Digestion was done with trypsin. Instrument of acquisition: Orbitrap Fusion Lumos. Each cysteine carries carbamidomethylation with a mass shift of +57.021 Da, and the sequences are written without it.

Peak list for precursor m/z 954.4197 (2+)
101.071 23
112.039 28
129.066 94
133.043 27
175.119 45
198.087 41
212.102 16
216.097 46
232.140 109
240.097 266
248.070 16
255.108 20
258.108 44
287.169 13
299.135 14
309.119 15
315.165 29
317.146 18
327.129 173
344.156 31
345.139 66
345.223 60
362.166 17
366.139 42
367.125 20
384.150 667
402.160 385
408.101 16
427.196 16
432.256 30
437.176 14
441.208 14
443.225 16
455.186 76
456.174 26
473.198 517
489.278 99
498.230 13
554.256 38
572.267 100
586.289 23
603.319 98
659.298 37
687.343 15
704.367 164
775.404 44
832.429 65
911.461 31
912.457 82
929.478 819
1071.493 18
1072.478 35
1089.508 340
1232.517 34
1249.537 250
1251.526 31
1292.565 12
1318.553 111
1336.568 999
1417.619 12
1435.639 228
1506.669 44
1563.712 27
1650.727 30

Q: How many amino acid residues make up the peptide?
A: Its length is 19 residues.

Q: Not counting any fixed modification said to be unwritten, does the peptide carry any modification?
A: Yes, it carries acetylation on the N-terminus.

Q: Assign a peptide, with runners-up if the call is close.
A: (ac)-SQSGAVSCCPGATNGSLGR - high

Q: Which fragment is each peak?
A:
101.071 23 Q immonium
112.039 28 unassigned
129.066 94 internal-GA
133.043 27 C(cam) immonium
175.119 45 y1
198.087 41 internal-QS-H2O
212.102 16 unassigned
216.097 46 internal-QS
232.140 109 y2
240.097 266 b2-H2O
248.070 16 internal-SC
255.108 20 unassigned
258.108 44 b2
287.169 13 unassigned
299.135 14 unassigned
309.119 15 unassigned
315.165 29 internal-SGAV
317.146 18 a3
327.129 173 b3-H2O
344.156 31 internal-QSGA
345.139 66 b3
345.223 60 y3
362.166 17 unassigned
366.139 42 unassigned
367.125 20 unassigned
384.150 667 b4-H2O
402.160 385 b4
408.101 16 internal-SCC
427.196 16 unassigned
432.256 30 y4
437.176 14 unassigned
441.208 14 internal-PGATN
443.225 16 unassigned
455.186 76 b5-H2O
456.174 26 b5-NH3
473.198 517 b5
489.278 99 y5
498.230 13 internal-PGATNG
554.256 38 b6-H2O
572.267 100 b6
586.289 23 y6-NH3
603.319 98 y6
659.298 37 b7
687.343 15 y7-NH3
704.367 164 y7
775.404 44 y8
832.429 65 y9
911.461 31 y10-H2O
912.457 82 y10-NH3
929.478 819 y10
1071.493 18 y11-H2O
1072.478 35 y11-NH3
1089.508 340 y11
1232.517 34 y12-NH3
1249.537 250 y12
1251.526 31 unassigned
1292.565 12 unassigned
1318.553 111 y13-H2O
1336.568 999 y13
1417.619 12 y14-H2O
1435.639 228 y14
1506.669 44 y15
1563.712 27 unassigned
1650.727 30 y17

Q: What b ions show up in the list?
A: b2, b3, b4, b5, b6 and b7.

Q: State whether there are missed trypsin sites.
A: None present.

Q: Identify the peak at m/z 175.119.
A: m/z 175.119 corresponds to y1, i.e. the last residue (R), charge 1+.